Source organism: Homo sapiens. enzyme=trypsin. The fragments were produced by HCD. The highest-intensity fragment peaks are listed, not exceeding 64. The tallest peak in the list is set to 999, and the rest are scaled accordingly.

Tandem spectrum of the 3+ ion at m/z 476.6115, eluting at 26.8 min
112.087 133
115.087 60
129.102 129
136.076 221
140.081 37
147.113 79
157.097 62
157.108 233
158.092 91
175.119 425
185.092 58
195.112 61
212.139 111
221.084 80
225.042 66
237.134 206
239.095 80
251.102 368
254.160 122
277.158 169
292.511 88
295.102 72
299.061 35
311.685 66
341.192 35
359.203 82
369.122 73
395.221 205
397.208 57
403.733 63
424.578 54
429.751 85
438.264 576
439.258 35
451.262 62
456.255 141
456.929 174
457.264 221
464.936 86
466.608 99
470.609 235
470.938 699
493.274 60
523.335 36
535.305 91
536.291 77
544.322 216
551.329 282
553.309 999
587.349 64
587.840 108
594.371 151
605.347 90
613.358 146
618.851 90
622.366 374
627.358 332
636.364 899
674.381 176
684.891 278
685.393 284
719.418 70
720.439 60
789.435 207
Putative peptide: RPSPLAPRPPPSR
How sure: 0.99
Modified residues: none; Elemental formula: C63H106N22O16; Theoretical neutral mass: 1426.8157 Da; Explained intensity: 68%; Taxon: Homo sapiens; Precursor neutral mass: 1426.813 Da
Matched peaks:
y5	553.309
y12^2+	636.364
parent-NH3^3+	470.938
b8^2+	438.264
y1	175.119
b6	622.366
b12^2+	627.358
b5	551.329
parent-H2O^3+	470.609
y1-H2O	157.108
y10^2+	544.322
y7-NH3	789.435
b2-NH3	237.134
y7-NH3^2+	395.221
y5^2+	277.158
a6	594.371
y4	456.255
R-NH3 immonium	112.087
b2	254.160
y11^2+	587.840
y1-NH3	158.092
b12-NH3^2+	618.851
b8-NH3^2+	429.751
y3	359.203
b7	719.418
b6^2+	311.685
y7^2+	403.733
internal PS-CO	157.097
internal PP	195.112
internal PS	185.092
y12^3+	424.578
a5	523.335
b3	341.192